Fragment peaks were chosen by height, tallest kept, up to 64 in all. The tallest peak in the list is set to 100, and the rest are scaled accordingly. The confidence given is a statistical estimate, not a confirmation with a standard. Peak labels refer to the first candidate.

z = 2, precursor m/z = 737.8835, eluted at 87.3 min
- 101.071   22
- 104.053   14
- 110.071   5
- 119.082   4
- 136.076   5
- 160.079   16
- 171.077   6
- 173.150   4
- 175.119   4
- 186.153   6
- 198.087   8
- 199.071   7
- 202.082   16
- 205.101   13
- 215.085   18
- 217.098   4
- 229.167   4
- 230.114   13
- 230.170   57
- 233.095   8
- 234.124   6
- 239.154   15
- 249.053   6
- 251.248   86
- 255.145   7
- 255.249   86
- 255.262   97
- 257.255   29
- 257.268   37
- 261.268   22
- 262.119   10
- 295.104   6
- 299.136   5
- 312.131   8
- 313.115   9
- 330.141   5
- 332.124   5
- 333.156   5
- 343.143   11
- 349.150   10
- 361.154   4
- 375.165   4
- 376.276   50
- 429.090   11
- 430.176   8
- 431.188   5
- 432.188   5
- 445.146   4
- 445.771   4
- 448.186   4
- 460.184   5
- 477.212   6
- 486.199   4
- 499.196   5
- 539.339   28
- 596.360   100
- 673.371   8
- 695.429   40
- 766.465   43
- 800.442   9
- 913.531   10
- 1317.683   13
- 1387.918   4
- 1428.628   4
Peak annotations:
376.276	y1
539.339	y2
596.360	y3
695.429	y4
766.465	y5
913.531	y6
233.095	b2
361.154	b3
448.186	b4
215.085	b2-H2O
343.143	b3-H2O
430.176	b4-H2O
205.101	a2
333.156	a3
312.131	int(QSN-H2O)
330.141	int(QSN)
349.150	int(SNF)
431.188	int(TQSN)
477.212	int(QSNF)
101.071	immonium Q
104.053	immonium M
136.076	immonium Y
230.170	intact tag
Best candidate: MTQSNFAVGYK(+229.16) [very high]
Modified residues: a TMT 6/10/11-plex tag on K11; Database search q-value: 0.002; Protein match: Non-selective voltage-gated ion channel VDAC2 (A0A3Q2G6M1); Residues: 164-174; Protein's organism: Cyprinodon variegatus

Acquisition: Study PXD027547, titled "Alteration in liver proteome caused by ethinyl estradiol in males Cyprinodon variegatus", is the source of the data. Sample from Cyprinodon variegatus. The sample: run type: fraction series; material: liver; sex: male; TMT mix: 5 ethinyl estradiol 100 ng/L pools and 5 solvent control (DMSO) pools; time: 7 days exposure. Proteolysis: trypsin. Source instrument: LTQ Orbitrap Elite.